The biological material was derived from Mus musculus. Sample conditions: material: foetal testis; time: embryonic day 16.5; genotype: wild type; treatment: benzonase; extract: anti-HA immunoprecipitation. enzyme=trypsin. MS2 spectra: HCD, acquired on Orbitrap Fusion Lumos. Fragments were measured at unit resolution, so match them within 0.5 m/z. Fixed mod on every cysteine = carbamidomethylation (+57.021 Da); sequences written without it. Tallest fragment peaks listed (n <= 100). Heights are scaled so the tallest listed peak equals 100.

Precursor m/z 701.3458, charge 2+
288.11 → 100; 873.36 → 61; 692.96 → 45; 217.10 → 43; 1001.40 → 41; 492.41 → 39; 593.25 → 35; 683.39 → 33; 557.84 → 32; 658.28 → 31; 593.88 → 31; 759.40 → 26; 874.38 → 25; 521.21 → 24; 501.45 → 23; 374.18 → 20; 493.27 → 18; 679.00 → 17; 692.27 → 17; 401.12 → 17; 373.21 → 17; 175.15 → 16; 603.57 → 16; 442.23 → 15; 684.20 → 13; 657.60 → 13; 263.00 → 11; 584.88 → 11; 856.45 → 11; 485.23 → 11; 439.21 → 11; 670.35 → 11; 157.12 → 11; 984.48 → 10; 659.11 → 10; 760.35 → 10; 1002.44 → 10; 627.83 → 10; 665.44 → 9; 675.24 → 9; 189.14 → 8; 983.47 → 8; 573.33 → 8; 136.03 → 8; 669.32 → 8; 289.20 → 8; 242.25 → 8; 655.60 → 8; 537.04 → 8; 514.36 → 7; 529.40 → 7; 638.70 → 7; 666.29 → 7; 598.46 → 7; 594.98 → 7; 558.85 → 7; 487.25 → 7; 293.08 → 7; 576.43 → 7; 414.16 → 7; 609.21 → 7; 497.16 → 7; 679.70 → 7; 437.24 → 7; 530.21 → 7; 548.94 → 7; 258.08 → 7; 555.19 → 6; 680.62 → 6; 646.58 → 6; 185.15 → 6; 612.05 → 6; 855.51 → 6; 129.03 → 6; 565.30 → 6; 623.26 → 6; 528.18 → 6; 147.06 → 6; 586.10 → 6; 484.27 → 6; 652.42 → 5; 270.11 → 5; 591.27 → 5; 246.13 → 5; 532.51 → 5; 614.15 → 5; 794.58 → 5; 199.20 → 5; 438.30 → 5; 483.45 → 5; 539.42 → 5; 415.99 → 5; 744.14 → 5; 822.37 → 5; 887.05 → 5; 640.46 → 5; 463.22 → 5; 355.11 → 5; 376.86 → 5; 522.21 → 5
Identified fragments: y1 at 175.15, y2 at 246.13, y3 at 374.18, y4 at 521.21, y5 at 658.28, y6 at 759.40, y7 at 873.36, y8 at 1001.40, y8^2 at 501.45, y9^2 at 557.84, y10^2 at 593.25, b2 at 217.10, b3 at 288.11, b4 at 401.12, y1-H2O at 157.12, y8-H2O at 983.47, b3-H2O at 270.11, a2 at 189.14, a4 at 373.21, prec-H2O^2 at 692.27, y4+i at 522.21, y5+i at 659.11, y6+i at 760.35, y7+i at 874.38, y8+i at 1002.44
Peptide: SEAIQNTHFQAR, 0.99
Modified residues: none
Monoisotopic mass: 1400.6797 Da
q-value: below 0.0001
Protein match: Focadhesin (Focad, A2AKG8)
Organism: Mus musculus
Observed mass: 1400.677 Da